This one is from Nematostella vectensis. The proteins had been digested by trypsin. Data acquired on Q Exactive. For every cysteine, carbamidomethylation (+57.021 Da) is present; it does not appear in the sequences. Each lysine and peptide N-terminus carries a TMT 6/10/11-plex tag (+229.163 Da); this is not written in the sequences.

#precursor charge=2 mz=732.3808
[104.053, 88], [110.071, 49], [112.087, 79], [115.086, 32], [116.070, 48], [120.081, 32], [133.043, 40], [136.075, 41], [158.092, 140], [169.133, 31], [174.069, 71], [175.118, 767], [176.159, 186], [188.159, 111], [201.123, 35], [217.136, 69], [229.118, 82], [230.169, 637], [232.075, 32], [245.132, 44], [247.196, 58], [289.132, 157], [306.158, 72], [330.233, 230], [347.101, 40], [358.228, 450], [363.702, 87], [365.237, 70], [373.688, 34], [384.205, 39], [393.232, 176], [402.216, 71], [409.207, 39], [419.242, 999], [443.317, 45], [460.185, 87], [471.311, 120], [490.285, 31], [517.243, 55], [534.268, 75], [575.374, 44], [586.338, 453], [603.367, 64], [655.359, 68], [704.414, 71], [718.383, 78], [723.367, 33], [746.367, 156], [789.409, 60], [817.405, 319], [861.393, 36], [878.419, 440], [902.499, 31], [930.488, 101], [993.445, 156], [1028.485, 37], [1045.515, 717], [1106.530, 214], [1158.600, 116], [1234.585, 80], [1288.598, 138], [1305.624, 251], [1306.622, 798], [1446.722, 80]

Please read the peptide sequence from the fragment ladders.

Precursor m/z 732.3808 at 2+ works out to 1462.747 Da neutral mass.

The y-ion series, read from the C-terminus, with a start of 19.018 (water plus a proton):
y1 175.118: +156.100 = R
y2 306.158: +131.040 = M
y3 419.242: +113.084 = L/I
y4 534.268: +115.026 = D
y6 718.383: +184.115 = a gap (could be A + L/I, in either order)
y7 878.419: +160.036 = C(+57.02)
y8 993.445: +115.026 = D
y9 1106.530: +113.085 = L/I
Between the last y ion and the whole peptide (MH+): 357.22 = Q with the terminal +229.16

Starting from a proton (1.007), the b series reads from the N-terminus:
b1 358.228: +357.221 = Q with the terminal +229.16
b2 471.311: +113.083 = L/I
b3 586.338: +115.027 = D
b4 746.367: +160.029 = C(+57.02)
b5 817.405: +71.038 = A
b6 930.488: +113.083 = L/I
b7 1045.515: +115.027 = D
b8 1158.600: +113.085 = L/I
The gap from the last b ion to the whole peptide (MH+, less water) is 287.14, which corresponds to a gap (could be M + R, or T + W, in either order)

The peptide matched here is QLDCALDLMR; its mass is calculated as 1462.748 Da. Note that the steps do not separate L from I.

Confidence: confident
Fragment ions: 175.118 y(1) +R, 306.158 y(2) +M, 419.242 y(3) +L, 534.268 y(4) +D, 718.383 y(6) +AL, 878.419 y(7) +C, 993.445 y(8) +D, 1106.530 y(9) +L, 358.228 b(1) +Q, 471.311 b(2) +L, 586.338 b(3) +D, 746.367 b(4) +C, 817.405 b(5) +A, 930.488 b(6) +L, 1045.515 b(7) +D, 1158.600 b(8) +L, 158.092 y(1)-17, 289.132 y(2)-17, 402.216 y(3)-17, 517.243 y(4)-17, 861.393 y(7)-17, 1028.485 b(7)-17, 330.233 a(1), 443.317 a(2), 789.409 a(5), 902.499 a(6), 723.367 precursor-18^2, 201.123 internal LD-28, 217.136 internal LM-28, 229.118 internal LD, 232.075 internal CA, 245.132 internal LM, 347.101 internal DCA, 460.185 internal LDCA, 104.053 imm(M), 112.087 imm(R-17), 133.043 imm(C(cam)), 230.169 tag ion